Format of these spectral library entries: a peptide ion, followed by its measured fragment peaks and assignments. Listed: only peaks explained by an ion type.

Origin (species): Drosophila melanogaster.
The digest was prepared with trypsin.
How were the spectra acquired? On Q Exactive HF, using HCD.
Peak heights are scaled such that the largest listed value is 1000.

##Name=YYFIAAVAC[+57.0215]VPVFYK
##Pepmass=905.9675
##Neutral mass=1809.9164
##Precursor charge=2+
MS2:
129.102[50] <y1-H2O>
136.076[366] <imm Y>
147.113[85] <y1>
197.129[125] <internal VP>
233.165[145] <internal FI-CO>
242.150[55] <internal AAV>
261.160[89] <internal FI>
283.144[96] <internal YF-CO>
299.139[669] <a2>
310.176[134] <y2>
311.139[136] <internal YF>
327.134[874] <b2>
331.143[87] <internal VAC[+57.0215]>
332.197[103] <internal FIA>
344.198[176] <internal PVF>
424.223[67] <internal YFI>
457.244[240] <y3>
474.203[333] <b3>
495.262[80] <internal YFIA>
507.258[80] <internal PVFY>
653.367[1000] <y5>
729.362[52] <b6>
752.435[118] <y6>
912.465[169] <y7>
983.503[419] <y8>
1082.573[235] <y9>
1153.615[215] <y10>
1224.646[297] <y11>
1337.727[76] <y12>
$$$$
Chance of being right: 99%

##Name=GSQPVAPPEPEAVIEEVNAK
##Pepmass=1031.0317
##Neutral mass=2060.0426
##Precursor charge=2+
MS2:
169.134[164] <internal PV-CO>
197.129[148] <internal PV>
216.097[39] <internal SQ>
227.104[39] <internal PE>
255.108[52] <b3-H2O>
268.165[209] <internal PVA>
273.119[52] <b3>
324.157[98] <internal PPE>
325.190[62] <internal QPV>
332.193[68] <y3>
370.172[63] <b4>
469.238[49] <b5>
522.267[175] <b6-H2O>
540.277[158] <b6>
560.306[40] <y5>
689.347[49] <y6>
761.394[716] <y14^2+>
802.432[77] <y7>
972.547[49] <y9>
1198.631[257] <y11>
1327.675[46] <y12>
1424.730[175] <y13>
1503.783[42] <y14-H2O>
1504.774[77] <y14-H2O isotope>
1521.783[1000] <y14>
1592.819[115] <y15>
$$$$
Chance of being right: 99%

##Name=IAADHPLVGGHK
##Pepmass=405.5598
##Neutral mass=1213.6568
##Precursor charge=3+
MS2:
84.082[210] <imm K-NH3>
86.097[1000] <imm L/I>
110.072[514] <imm H>
129.102[230] <y1-H2O>
130.087[162] <y1-NH3>
147.113[223] <y1>
157.134[191] <a2>
185.129[120] <b2>
324.129[130] <internal ADH>
395.168[107] <internal AADH>
398.216[91] <y4>
422.744[35] <y8^2+>
497.284[64] <y5>
542.290[38] <y11-H2O^2+>
551.295[102] <y11^2+>
561.315[71] <internal PLVGGH>
610.369[58] <y6>
707.419[424] <y7>
$$$$
Chance of being right: 99%

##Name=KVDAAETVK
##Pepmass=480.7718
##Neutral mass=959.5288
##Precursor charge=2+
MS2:
72.082[308] <imm V>
74.061[34] <imm T>
84.045[40] <imm E-H2O>
84.081[1000] <imm K-NH3>
101.108[47] <a1>
129.103[900] <y1-H2O>
130.087[178] <y1-NH3>
147.113[298] <y1>
228.171[41] <b2>
246.181[47] <y2>
347.230[46] <y3>
472.254[104] <p-NH3^2+>
618.347[93] <y6>
697.352[30] <b7-H2O>
715.363[41] <b7>
733.372[346] <y7>
832.442[127] <y8>
$$$$
Chance of being right: 99%

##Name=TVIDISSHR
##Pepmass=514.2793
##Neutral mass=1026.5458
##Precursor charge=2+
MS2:
72.081[75] <imm V>
74.061[38] <a1>
86.097[516] <imm L/I>
110.072[78] <imm H>
112.087[34] <imm R-NH3>
158.092[64] <y1-NH3>
173.128[1000] <a2>
175.119[605] <y1>
201.123[447] <b2>
229.117[52] <internal ID>
399.210[57] <y3>
414.220[50] <y7^2+>
429.234[32] <b4>
486.241[210] <y4>
599.325[298] <y5>
714.353[383] <y6>
827.436[415] <y7>
$$$$
Chance of being right: 99%